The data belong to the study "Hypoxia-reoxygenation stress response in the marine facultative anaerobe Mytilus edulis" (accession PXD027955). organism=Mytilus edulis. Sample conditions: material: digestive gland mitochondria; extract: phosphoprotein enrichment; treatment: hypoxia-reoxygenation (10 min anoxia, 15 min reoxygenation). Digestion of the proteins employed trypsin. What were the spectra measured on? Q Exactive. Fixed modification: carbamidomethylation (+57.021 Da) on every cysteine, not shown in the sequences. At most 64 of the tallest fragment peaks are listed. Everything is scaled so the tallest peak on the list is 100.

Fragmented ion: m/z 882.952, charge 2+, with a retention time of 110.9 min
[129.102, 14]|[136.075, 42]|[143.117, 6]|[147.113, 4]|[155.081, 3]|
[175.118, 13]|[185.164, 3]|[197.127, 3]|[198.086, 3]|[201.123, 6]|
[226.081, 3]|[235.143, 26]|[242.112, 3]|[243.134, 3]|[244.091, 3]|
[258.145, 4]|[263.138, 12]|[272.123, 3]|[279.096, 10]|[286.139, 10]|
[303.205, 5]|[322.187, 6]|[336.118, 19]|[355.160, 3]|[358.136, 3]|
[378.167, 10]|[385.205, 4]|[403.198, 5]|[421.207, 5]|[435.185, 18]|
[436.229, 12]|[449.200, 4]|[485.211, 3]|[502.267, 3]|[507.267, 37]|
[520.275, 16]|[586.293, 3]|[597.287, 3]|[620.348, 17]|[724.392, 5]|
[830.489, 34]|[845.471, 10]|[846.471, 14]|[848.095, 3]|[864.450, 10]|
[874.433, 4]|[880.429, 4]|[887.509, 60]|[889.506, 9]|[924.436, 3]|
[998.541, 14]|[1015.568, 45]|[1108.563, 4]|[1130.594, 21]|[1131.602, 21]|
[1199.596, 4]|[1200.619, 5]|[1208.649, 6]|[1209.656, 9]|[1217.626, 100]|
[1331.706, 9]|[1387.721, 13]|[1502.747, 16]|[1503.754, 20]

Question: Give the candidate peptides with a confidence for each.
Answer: VYDGISDQGPLLANFR [99%]

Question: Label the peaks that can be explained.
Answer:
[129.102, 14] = unknown|[136.075, 42] = immonium Y|[143.117, 6] = unknown|[147.113, 4] = unknown|[155.081, 3] = int GP|
[175.118, 13] = y1|[185.164, 3] = unknown|[197.127, 3] = unknown|[198.086, 3] = unknown|[201.123, 6] = int IS|
[226.081, 3] = unknown|[235.143, 26] = a2|[242.112, 3] = unknown|[243.134, 3] = unknown|[244.091, 3] = int DQ|
[258.145, 4] = int GIS|[263.138, 12] = b2|[272.123, 3] = unknown|[279.096, 10] = int YD|[286.139, 10] = int DGI|
[303.205, 5] = unknown|[322.187, 6] = y2|[336.118, 19] = int YDG|[355.160, 3] = unknown|[358.136, 3] = unknown|
[378.167, 10] = b3|[385.205, 4] = unknown|[403.198, 5] = unknown|[421.207, 5] = unknown|[435.185, 18] = b4|
[436.229, 12] = y3|[449.200, 4] = int YDGI|[485.211, 3] = unknown|[502.267, 3] = unknown|[507.267, 37] = y4|
[520.275, 16] = unknown|[586.293, 3] = unknown|[597.287, 3] = unknown|[620.348, 17] = y5|[724.392, 5] = unknown|
[830.489, 34] = y7|[845.471, 10] = unknown|[846.471, 14] = unknown|[848.095, 3] = unknown|[864.450, 10] = unknown|
[874.433, 4] = p-17(2+)|[880.429, 4] = unknown|[887.509, 60] = y8|[889.506, 9] = unknown|[924.436, 3] = unknown|
[998.541, 14] = y9-17|[1015.568, 45] = y9|[1108.563, 4] = unknown|[1130.594, 21] = y10|[1131.602, 21] = y10+i|
[1199.596, 4] = unknown|[1200.619, 5] = unknown|[1208.649, 6] = unknown|[1209.656, 9] = unknown|[1217.626, 100] = y11|
[1331.706, 9] = unknown|[1387.721, 13] = y13|[1502.747, 16] = y14|[1503.754, 20] = y14+i

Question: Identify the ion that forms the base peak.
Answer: m/z 1217.626 corresponds to y11, i.e. the last 11 residues (SDQGPLLANFR), charge 1+.